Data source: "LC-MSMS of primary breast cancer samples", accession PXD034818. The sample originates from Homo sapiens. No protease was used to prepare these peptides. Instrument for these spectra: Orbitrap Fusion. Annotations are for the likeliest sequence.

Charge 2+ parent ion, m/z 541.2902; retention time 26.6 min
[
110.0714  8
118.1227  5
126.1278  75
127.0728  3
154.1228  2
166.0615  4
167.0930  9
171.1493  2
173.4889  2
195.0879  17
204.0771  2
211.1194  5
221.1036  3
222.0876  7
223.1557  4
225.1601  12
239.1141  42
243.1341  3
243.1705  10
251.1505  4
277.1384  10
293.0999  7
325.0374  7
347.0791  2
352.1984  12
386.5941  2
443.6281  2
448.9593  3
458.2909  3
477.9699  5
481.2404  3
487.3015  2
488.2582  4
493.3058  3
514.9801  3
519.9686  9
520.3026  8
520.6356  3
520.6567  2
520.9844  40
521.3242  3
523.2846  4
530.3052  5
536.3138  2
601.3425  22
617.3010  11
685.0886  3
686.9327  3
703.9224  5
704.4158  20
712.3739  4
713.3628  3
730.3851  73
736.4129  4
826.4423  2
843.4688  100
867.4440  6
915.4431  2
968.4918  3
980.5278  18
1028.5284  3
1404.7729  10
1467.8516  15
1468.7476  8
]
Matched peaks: 530.3052 y4, 601.3425 y5, 730.3851 y6, 843.4688 y7, 980.5278 y8, 239.1141 b2, 352.1984 b3, 481.2404 b4, 712.3739 y6-18, 713.3628 y6-17, 826.4423 y7-17, 221.1036 b2-18, 211.1194 a2, 223.1557 int HL-28, 243.1341 int LE, 251.1505 int HL, 110.0714 immonium H
Peptide call: THLEAQNRI
Conf.: 99%
Theoretical neutral mass: 1080.5676 Da
Precursor mass error: -1.6 ppm
Matched intensity: 46%
Neutral mass: 1080.566 Da